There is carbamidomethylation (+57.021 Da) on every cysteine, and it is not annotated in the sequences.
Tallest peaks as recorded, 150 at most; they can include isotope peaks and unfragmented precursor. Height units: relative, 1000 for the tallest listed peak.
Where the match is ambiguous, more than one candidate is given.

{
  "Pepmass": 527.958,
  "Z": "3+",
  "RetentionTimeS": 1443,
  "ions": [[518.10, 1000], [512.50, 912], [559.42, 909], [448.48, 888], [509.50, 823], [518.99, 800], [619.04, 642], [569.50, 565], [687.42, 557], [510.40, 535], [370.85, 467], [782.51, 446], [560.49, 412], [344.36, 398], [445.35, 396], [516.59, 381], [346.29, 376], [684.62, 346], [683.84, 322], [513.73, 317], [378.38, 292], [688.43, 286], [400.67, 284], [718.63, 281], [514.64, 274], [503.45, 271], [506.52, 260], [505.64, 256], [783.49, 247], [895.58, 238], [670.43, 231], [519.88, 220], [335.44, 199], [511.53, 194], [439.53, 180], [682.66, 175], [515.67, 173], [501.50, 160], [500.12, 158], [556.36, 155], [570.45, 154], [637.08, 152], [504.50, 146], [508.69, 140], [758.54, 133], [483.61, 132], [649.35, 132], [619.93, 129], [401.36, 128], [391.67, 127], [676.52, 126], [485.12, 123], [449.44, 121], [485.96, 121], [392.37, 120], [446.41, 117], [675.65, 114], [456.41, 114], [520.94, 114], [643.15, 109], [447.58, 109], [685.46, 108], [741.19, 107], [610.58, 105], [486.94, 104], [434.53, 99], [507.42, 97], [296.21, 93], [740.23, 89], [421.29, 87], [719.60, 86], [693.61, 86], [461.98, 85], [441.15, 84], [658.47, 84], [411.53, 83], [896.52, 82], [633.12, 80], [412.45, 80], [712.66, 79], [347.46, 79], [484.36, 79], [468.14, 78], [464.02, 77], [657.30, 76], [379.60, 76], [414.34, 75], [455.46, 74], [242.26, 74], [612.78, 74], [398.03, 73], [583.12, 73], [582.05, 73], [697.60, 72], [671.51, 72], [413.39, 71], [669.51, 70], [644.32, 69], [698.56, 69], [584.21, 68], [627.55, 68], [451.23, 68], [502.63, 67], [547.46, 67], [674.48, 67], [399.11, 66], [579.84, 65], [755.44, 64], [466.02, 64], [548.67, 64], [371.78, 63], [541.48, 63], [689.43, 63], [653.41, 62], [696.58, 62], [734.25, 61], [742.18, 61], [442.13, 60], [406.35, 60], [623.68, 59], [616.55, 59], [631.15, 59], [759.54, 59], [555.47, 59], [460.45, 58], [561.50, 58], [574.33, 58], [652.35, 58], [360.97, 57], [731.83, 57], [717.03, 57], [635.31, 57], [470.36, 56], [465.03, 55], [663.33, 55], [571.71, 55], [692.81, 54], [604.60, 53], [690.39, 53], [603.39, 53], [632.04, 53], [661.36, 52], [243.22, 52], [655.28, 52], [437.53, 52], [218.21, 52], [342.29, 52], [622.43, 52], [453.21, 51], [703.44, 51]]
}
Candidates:
1. ATKASDLAHLQDLAK: 50%
Observed mass: 1580.852 Da
Peak identities: 218.21 is y2, 344.36 is b7++, 448.48 is y8++ or b9++, 556.36 is b6-H2O or y5-H2O, 687.42 is y6, 688.43 is y6 isotope, 718.63 is b14++, 758.54 is b8, 759.54 is b8 isotope, 895.58 is y8 or b9

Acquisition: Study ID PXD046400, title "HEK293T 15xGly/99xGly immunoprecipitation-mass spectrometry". The origin of the sample is Homo sapiens. Experimental condition: strain: HEK293T; material: cells; extract: anti-HA immunoprecipitate. Proteins were proteolysed with trypsin. Mass spectrometer LTQ Orbitrap Elite, fragmentation CID. Low-resolution MS/MS; allow 0.5 m/z on fragment masses.